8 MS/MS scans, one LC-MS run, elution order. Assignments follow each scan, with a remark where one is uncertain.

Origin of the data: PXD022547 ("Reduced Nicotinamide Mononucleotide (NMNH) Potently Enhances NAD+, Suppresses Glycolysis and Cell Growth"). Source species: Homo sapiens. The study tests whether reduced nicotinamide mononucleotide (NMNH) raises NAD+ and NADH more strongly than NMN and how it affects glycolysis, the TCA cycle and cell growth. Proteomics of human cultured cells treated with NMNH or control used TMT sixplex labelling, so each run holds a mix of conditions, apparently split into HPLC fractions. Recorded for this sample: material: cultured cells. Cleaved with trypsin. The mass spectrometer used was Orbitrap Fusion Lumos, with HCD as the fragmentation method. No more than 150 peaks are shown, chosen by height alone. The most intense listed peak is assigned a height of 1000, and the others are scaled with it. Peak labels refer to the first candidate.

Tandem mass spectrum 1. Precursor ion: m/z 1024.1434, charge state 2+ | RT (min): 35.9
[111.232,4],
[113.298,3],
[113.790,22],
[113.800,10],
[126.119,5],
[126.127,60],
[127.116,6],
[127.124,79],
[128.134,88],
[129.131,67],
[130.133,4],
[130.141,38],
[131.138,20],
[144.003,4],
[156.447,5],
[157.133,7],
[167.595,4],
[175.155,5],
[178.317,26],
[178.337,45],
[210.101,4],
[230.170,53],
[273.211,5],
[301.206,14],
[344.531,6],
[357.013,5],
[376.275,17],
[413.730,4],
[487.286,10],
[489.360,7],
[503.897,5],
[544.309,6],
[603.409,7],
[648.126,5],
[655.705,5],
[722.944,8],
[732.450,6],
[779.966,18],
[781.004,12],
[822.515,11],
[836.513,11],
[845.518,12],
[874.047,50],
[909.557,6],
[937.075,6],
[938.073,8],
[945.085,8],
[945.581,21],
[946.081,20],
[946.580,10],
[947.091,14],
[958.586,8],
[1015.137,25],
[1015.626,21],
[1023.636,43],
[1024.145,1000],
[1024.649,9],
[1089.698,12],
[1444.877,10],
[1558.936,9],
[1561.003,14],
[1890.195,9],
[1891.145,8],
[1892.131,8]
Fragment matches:
ion	m/z
reporter	126.119
reporter	126.127
reporter	127.124
reporter	128.134
reporter	129.131
reporter	130.133
reporter	130.141
reporter	131.138
cleaved tag	230.170
a1	273.211
b1	301.206
y1	376.275
b2	487.286
y2	489.360
b3	544.309
y3	603.409
b7^2	722.944
y4	732.450
b8^2	779.966
y8^2	781.004
b9^2	836.513
y9^2	874.047
b5	958.586
parent-H2O^2	1015.137
parent-NH3^2	1015.626
parent^2	1024.145
parent^2 isotope	1024.649
y5	1089.698
b7	1444.877
b8	1558.936
y8	1561.003
Match: [TMT6plex]-AWGGK[TMT6plex]K[TMT6plex]ENLK[TMT6plex]
P(correct): 99%
Alternative assignments: none close

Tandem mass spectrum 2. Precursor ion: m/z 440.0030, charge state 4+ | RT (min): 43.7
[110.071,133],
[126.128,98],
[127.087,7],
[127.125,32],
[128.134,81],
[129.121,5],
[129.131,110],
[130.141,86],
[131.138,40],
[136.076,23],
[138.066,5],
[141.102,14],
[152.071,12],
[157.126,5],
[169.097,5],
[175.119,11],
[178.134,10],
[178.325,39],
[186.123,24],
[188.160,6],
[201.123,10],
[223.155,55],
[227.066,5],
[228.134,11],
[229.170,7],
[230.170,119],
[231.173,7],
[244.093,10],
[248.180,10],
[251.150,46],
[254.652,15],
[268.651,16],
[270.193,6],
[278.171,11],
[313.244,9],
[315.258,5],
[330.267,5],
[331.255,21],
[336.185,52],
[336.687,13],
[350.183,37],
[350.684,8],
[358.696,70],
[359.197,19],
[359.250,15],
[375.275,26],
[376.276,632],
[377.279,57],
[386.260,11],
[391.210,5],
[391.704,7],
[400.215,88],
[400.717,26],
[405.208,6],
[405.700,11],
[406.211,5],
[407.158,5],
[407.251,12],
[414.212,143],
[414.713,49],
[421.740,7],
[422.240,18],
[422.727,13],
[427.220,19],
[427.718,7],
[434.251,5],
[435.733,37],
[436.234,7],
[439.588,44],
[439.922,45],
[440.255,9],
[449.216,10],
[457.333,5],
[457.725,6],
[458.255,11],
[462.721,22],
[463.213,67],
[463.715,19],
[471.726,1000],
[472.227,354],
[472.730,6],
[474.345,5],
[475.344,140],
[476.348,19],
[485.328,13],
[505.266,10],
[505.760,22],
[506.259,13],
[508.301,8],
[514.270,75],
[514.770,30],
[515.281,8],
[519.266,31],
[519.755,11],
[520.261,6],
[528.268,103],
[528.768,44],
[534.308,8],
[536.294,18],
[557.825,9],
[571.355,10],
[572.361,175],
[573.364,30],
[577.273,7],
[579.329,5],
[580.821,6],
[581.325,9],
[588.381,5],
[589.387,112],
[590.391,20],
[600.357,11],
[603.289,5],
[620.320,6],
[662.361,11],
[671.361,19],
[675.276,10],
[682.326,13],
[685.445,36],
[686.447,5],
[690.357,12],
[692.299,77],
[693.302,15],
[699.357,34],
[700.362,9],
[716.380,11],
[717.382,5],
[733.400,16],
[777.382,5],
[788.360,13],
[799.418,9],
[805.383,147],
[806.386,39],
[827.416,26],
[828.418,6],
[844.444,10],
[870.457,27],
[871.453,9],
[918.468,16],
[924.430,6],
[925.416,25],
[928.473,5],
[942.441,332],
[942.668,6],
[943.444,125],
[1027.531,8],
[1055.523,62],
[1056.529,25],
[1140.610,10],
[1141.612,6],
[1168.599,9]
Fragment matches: none
Match: no confident match

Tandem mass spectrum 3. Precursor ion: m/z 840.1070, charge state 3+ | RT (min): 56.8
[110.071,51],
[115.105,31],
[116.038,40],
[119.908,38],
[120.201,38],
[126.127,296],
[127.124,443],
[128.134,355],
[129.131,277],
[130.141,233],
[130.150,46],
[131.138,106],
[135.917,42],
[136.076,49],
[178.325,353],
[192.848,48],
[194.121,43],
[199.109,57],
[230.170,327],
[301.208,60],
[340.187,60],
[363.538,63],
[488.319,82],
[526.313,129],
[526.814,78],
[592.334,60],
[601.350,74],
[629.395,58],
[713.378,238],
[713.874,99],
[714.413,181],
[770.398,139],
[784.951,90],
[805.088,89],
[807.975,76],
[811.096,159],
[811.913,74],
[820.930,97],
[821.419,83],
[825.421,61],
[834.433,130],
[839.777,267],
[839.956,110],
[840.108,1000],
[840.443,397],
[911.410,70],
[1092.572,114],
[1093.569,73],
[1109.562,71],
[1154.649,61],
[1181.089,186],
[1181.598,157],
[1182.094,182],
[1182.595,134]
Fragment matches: none
Match: none found

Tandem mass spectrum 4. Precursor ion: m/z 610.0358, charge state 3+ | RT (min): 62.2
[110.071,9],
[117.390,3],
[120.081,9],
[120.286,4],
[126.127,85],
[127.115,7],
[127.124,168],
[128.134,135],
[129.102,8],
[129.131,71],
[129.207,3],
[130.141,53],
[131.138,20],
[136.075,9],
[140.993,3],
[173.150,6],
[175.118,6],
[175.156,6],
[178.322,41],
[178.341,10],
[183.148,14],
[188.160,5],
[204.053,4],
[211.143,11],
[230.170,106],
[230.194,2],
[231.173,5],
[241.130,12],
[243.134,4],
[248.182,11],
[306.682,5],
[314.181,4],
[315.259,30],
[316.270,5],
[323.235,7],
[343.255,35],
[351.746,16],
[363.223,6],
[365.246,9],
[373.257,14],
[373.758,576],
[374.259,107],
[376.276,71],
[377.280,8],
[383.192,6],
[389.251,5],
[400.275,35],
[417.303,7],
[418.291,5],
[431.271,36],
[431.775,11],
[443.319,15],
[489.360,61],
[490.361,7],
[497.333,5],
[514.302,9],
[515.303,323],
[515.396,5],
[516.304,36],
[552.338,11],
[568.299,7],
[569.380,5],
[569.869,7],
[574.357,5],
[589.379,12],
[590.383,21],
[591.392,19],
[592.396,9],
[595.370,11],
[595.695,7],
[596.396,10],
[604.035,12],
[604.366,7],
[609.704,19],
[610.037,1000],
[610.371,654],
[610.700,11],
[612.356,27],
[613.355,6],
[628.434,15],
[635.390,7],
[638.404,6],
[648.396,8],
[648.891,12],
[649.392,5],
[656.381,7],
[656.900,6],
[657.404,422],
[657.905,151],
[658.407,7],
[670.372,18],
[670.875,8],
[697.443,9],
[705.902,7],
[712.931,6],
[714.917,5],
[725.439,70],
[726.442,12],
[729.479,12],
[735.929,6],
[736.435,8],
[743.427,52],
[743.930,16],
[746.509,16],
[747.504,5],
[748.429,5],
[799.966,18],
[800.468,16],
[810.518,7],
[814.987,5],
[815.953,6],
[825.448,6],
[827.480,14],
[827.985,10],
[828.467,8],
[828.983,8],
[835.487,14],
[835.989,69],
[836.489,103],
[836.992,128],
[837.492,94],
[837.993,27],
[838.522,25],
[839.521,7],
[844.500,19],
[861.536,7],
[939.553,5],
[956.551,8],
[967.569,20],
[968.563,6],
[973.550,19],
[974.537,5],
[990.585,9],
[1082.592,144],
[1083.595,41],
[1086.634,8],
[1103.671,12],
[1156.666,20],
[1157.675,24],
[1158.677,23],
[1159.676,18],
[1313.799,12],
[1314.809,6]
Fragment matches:
ion	m/z
reporter	126.127
reporter	127.124
reporter	128.134
reporter	129.131
reporter	130.141
reporter	131.138
y1	175.118
cleaved tag	230.170
cleaved tag isotope	231.173
y5^2	431.271
y5^2 isotope	431.775
y7^2	552.338
b4	596.396
parent-H2O^3	604.035
parent-H2O^3 isotope	604.366
parent^3	610.037
parent^3 isotope	610.371
parent^3 2nd isotope	610.700
y9-H2O^2	656.381
a5	697.443
y10-H2O^2	712.931
b5	725.439
b5 isotope	726.442
b11^2	827.480
b11^2 isotope	827.985
b6	838.522
b6 isotope	839.521
y5-NH3	844.500
y5	861.536
b7	967.569
y6-NH3	973.550
y6	990.585
y7-NH3	1086.634
y7	1103.671
Match: [TMT6plex]-GVIPELEK[TMT6plex]ELSR
P(correct): 70%
Alternative assignments: none close

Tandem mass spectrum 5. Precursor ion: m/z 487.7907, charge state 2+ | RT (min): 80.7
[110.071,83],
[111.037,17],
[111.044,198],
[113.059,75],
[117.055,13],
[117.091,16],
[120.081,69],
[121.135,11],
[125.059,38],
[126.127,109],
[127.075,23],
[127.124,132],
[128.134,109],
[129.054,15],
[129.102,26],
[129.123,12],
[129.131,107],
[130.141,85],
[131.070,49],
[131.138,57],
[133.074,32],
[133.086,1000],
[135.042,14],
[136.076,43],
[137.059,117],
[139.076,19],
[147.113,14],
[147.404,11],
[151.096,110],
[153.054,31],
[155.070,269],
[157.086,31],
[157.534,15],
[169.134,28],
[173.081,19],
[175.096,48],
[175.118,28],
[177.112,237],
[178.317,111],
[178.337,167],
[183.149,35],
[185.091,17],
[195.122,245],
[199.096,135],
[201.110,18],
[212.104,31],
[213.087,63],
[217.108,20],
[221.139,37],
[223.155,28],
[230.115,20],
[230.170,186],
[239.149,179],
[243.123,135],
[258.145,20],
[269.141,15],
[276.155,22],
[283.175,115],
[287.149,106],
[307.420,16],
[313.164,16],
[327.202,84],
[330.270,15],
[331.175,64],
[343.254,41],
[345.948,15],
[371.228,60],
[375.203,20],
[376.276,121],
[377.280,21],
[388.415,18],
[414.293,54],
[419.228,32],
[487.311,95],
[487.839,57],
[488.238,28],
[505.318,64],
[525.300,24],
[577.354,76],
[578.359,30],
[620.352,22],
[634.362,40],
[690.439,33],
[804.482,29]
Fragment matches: none
Match: no peptide assigned

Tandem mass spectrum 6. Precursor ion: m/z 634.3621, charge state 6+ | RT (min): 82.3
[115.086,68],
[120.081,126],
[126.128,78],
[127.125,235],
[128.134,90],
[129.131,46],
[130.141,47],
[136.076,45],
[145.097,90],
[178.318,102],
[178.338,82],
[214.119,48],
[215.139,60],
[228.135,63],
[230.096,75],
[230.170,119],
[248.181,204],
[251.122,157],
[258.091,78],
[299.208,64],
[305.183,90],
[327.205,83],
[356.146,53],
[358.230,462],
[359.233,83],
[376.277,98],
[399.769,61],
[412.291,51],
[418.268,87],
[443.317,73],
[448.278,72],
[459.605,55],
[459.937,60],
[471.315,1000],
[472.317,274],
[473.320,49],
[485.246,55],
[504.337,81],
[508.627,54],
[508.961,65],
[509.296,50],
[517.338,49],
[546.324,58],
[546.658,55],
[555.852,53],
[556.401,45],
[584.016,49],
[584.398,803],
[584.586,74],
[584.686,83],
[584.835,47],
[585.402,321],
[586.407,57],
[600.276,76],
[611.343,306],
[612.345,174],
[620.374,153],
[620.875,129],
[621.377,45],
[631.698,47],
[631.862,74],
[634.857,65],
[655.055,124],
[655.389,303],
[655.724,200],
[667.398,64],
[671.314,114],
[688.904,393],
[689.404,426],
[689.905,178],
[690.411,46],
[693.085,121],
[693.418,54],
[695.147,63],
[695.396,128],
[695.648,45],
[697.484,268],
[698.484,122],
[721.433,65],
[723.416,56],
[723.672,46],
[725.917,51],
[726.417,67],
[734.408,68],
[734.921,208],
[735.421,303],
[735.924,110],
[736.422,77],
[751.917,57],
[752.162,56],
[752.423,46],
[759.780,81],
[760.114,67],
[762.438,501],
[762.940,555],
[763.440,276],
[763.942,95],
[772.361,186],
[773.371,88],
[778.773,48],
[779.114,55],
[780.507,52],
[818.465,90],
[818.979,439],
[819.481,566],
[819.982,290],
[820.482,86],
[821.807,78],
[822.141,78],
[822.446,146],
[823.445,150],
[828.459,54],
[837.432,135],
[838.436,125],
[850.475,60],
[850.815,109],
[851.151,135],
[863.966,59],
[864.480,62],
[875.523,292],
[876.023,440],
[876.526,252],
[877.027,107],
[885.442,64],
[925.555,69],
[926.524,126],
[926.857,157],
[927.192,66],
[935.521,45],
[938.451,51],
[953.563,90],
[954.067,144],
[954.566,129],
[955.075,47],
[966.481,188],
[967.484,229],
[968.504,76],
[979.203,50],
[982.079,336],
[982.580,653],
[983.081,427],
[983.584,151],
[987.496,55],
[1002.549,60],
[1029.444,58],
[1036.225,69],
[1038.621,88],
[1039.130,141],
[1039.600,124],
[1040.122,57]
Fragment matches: none
Match: no peptide assigned

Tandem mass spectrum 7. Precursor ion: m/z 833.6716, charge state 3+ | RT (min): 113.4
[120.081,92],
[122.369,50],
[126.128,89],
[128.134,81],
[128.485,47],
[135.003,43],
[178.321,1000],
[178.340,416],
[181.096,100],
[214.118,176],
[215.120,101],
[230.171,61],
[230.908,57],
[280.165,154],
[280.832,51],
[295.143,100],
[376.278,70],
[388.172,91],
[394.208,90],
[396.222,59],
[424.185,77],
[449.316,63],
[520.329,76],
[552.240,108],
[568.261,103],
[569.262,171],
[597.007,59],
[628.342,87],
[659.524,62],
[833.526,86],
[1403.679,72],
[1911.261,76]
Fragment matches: none
Match: unassigned

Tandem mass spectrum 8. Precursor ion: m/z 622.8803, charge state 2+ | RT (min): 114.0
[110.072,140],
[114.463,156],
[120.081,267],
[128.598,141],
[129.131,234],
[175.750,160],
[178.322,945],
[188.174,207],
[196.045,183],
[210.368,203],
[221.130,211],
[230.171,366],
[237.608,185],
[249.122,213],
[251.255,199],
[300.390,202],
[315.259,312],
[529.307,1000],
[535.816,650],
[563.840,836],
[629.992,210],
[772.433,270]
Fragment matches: none
Match: unidentified